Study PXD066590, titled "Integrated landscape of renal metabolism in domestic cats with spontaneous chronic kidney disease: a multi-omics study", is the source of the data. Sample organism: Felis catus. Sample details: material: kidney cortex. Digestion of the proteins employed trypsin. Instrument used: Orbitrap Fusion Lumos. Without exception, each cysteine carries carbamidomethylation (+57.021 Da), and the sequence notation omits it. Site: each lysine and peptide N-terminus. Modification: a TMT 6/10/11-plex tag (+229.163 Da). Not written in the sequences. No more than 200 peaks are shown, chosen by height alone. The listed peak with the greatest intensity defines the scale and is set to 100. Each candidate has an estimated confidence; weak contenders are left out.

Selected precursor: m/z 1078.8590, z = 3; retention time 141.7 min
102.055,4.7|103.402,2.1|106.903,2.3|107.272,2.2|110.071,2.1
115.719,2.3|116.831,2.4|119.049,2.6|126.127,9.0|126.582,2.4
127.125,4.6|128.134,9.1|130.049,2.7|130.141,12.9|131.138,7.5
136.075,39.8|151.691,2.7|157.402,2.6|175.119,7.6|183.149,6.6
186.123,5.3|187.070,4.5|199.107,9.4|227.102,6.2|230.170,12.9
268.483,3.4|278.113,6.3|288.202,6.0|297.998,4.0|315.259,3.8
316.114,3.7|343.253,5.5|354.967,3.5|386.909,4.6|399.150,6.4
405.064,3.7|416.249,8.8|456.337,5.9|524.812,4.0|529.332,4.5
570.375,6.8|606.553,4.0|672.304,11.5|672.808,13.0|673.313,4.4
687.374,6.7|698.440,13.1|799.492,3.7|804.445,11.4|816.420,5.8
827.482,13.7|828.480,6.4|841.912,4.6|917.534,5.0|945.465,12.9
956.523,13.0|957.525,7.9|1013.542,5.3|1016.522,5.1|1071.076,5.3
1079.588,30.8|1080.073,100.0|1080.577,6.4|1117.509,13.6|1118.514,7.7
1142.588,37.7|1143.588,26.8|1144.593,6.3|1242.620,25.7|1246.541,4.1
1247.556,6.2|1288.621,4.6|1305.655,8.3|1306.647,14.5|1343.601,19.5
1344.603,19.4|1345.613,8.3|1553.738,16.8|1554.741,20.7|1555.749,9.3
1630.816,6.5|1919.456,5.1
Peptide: LLNQEEGEYYNVPIPEGDEEGNVELR
Conf.: 99%
PTMs: only the fixed ones; Calculated mass: 3233.5567 Da; Mass error: -0.5 ppm; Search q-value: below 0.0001; Protein's organism: Felis catus; Measured neutral mass: 3233.555 Da
What each peak is:
ion	m/z
immonium E	102.055
tag reporter	126.127
tag reporter	127.125
tag reporter	128.134
tag reporter	130.141
tag reporter	131.138
immonium Y	136.075
y1	175.119
int(EG)	187.070
int(PE-CO)	199.107
int(PE)	227.102
intact tag	230.170
int(YN)	278.113
y2	288.202
a1	315.259
int(EEG)	316.114
b1	343.253
int(PEGD)	399.150
b2	456.337
b3	570.375
y12²⁺	672.304
y12²⁺ isotope	672.808
y12²⁺ 2nd isotope	673.313
y6	687.374
b4	698.440
y7	816.420
b5	827.482
b5 isotope	828.480
y8	945.465
b6	956.523
b6 isotope	957.525
b7	1013.542
y10	1117.509
y10 isotope	1118.514
b8	1142.588
b8 isotope	1143.588
b8 2nd isotope	1144.593
y11	1246.541
b9-NH3	1288.621
b9	1305.655
y12	1343.601
y12 isotope	1344.603
y12 2nd isotope	1345.613
y14	1553.738
y14 isotope	1554.741
y14 2nd isotope	1555.749